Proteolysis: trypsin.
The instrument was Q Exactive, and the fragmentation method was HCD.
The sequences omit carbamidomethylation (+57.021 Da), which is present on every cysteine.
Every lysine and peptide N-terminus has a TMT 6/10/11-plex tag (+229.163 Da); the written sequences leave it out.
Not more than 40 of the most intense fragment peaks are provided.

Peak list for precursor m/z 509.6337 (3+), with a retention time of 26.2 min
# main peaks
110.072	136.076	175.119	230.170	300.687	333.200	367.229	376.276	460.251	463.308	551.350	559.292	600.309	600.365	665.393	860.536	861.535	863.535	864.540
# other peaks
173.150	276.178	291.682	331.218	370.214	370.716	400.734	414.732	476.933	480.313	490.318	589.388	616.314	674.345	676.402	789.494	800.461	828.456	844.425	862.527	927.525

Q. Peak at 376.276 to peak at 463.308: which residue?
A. Delta = 87.032; match: serine (S) (residue mass 87.032).

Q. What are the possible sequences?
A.
  HLANYVHSK	99%

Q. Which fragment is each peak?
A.
- 110.072: immonium H
- 136.076: immonium Y
- 230.170: whole tag
- 276.178: b3²⁺
- 291.682: y3-H2O²⁺
- 300.687: y3²⁺
- 333.200: b4²⁺
- 367.229: b1
- 376.276: y1
- 414.732: b5²⁺
- 463.308: y2
- 480.313: b2
- 551.350: b3
- 600.365: y3
- 665.393: b4
- 800.461: a5
- 828.456: b5
- 927.525: b6

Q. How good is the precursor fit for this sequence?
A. By calculation the m/z is 509.6330, which means an error of +1.4 ppm.

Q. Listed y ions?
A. y1, y2 and y3.

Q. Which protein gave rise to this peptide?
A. Alpha-galactosidase (Gla, A0ABK0LNX9), residues 121 to 129.

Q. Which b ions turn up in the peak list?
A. b1, b2, b3, b4, b5 and b6.